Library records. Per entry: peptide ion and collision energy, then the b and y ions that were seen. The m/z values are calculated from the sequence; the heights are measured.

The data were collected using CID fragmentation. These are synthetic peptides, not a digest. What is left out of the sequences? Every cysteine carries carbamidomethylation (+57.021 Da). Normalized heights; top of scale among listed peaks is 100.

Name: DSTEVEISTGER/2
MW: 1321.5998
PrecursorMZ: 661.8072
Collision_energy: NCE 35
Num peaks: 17
304.114 7 b3
361.183 30 y3
433.157 14 b4
462.231 43 y4
510.254 1 y9²⁺
532.225 46 b5
549.263 100 y5
560.778 15 y10²⁺
604.294 1 y11²⁺
774.352 67 b7
791.389 92 y7
861.384 28 b8
890.458 46 y8
962.431 11 b9
1019.453 15 b10
1120.548 2 y10
1148.495 7 b11

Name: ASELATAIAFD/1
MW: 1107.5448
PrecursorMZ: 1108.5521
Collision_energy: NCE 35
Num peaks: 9
472.240 2 b5
573.288 4 b6
637.319 4 y6
644.325 17 b7
708.356 1 y7
757.409 52 b8
821.440 2 y8
828.446 64 b9
975.515 100 b10

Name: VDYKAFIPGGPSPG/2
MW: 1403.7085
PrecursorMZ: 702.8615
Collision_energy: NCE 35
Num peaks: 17
471.220 1 y6
506.261 2 b4
524.777 1 b10²⁺
568.273 90 y7
577.298 2 b5
595.814 3 y12²⁺
616.819 1 b12²⁺
665.346 1 b13²⁺
681.357 8 y8
724.366 6 b6
828.425 2 y9
837.451 100 b7
899.462 3 y10
934.503 2 b8
991.525 1 b9
1048.546 2 b10
1232.631 5 b12

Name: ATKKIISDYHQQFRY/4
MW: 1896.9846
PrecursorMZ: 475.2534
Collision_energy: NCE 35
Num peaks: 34
173.092 3 b2
182.081 2 y1
271.687 4 b5²⁺
293.480 1 y6³⁺
301.187 8 b3
328.229 7 b6²⁺
338.182 6 y2
371.188 7 y5²⁺
371.745 6 b7²⁺
386.549 7 b10³⁺
415.188 4 y9³⁺
429.282 61 b4
439.717 9 y6²⁺
452.883 8 y10³⁺
485.251 12 y3
490.577 2 y11³⁺
510.790 2 b9²⁺
521.249 50 y7²⁺
533.276 8 y12³⁺
542.366 6 b5
572.978 6 b14³⁺
575.974 44 y13³⁺
578.762 34 y8²⁺
609.656 8 y14³⁺
613.309 51 y4
622.278 100 y9²⁺
643.349 2 b11²⁺
655.450 2 b6
678.820 23 y10²⁺
735.362 10 y11²⁺
741.368 13 y5
742.482 6 b7
799.410 11 y12²⁺
878.427 1 y6

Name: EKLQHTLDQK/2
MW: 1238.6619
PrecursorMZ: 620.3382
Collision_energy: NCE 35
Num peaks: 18
258.145 47 b2
275.171 53 y2
371.229 9 b3
390.198 9 y3
491.769 6 y8²⁺
499.287 6 b4
503.282 9 y4
547.285 6 b9²⁺
555.817 15 y9²⁺
604.330 15 y5
636.346 6 b5
737.394 3 b6
741.389 26 y6
850.478 6 b7
869.448 12 y7
965.505 100 b8
982.532 21 y8
1093.564 6 b9